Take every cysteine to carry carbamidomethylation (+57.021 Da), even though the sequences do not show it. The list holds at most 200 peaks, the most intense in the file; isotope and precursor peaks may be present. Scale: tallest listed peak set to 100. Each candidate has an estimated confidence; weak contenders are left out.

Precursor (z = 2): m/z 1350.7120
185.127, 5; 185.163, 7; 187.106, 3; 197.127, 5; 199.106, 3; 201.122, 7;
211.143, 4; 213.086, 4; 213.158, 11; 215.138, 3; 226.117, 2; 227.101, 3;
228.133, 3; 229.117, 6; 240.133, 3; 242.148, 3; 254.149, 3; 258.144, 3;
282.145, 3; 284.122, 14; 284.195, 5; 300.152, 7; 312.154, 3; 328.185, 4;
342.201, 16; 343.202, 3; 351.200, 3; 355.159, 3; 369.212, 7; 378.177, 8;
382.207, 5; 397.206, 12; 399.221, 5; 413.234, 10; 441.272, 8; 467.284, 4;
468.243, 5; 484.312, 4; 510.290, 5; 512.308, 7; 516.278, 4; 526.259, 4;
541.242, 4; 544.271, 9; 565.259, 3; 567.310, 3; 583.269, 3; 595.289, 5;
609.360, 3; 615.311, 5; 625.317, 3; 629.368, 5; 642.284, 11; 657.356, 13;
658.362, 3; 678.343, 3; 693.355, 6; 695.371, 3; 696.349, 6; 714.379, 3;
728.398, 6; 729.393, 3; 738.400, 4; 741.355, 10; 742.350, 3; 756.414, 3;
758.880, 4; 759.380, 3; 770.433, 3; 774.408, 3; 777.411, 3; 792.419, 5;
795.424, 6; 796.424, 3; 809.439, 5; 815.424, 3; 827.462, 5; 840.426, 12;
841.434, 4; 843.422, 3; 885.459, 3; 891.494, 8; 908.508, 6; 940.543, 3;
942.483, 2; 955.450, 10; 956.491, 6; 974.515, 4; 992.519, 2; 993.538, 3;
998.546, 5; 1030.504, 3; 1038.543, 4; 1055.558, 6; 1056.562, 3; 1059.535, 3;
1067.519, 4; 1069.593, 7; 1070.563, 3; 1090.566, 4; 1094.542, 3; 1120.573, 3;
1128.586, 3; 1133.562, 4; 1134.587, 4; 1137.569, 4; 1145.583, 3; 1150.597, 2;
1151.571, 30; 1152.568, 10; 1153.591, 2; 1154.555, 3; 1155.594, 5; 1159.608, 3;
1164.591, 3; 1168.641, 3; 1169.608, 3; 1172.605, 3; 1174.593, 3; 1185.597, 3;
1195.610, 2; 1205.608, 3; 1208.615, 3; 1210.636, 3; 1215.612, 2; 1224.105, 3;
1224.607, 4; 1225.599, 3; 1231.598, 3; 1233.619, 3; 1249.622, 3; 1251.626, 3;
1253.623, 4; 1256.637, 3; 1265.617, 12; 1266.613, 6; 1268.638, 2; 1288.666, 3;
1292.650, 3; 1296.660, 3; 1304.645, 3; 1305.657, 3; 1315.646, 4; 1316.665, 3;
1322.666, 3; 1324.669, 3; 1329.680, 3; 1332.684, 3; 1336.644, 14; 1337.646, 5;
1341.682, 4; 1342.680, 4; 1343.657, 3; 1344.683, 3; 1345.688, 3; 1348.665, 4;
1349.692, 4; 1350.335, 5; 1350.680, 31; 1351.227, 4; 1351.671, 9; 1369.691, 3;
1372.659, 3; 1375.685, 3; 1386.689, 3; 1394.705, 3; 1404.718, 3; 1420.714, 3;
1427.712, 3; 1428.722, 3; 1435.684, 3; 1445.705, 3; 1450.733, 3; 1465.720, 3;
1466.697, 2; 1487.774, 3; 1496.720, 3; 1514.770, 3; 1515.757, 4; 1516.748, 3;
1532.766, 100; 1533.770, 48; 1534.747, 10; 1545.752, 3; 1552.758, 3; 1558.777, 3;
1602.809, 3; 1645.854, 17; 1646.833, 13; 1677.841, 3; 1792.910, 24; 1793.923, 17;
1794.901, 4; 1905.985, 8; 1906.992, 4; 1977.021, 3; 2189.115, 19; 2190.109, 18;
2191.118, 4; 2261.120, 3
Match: LVEVAPN(deam)AIFLPVANPVDVVTYCAK
Estimated confidence: 95%
Runners-up: none
PTMs: deamidation on N7
Molecular formula: C125H198N28O36S
Error: -5.5 ppm
Bond coverage: 19 of 24
Observed mass: 2699.409 Da
Residues whose order the peaks leave open: L1-V2, P12-V13, P16-V17, C23-K25
Peak assignments:
378.18  y3
541.24  y4
642.28  y5
741.36  y6
840.43  y7
955.45  y8
1151.57  y10
1265.62  y11
1336.64  y12
1532.77  y14
1645.85  y15
1792.91  y16
1905.99  y17
1977.02  y18
2189.12  y20
213.16  b2
342.20  b3
441.27  b4
512.31  b5
609.36  b6
795.42  b8
908.51  b9
1055.56  b10
1168.64  b11
201.12  y2-NH3
1133.56  y10-H2O
1514.77  y14-H2O
1515.76  y14-NH3
777.41  b8-H2O
891.49  b9-NH3
1038.54  b10-NH3
185.16  a2
484.31  a5
1341.68  p-H2O++
185.13  int(AI)
197.13  int(PV)
211.14  int(LP)
213.09  int(PN(deam))
229.12  int(VE)
282.15  int(EVA-H2O)
284.12  int(APN(deam))
300.15  int(EVA)
312.15  int(PVD)
328.19  int(VEV)
355.16  int(APN(deam)A)
382.21  int(PVAN)
397.21  int(EVAP)
399.22  int(VEVA)
413.23  int(VDVV)
510.29  int(PVDVV)
544.27  int(PN(deam)AIF)
657.36  int(PN(deam)AIFL)
343.20  b3 13C
658.36  int(PN(deam)AIFL) 13C
796.42  b8 13C
841.43  y7 13C
1056.56  b10 13C
1152.57  y10 13C
1266.61  y11 13C
1337.65  y12 13C
1516.75  y14-NH3 13C
1533.77  y14 13C
1793.92  y16 13C
1906.99  y17 13C
2190.11  y20 13C
2191.12  y20 13C2

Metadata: Recorded for this sample: organism: Homo sapiens; material: dental calculus (archaeological). Digestion: trypsin. Instrument and fragmentation method: Q Exactive Plus, HCD.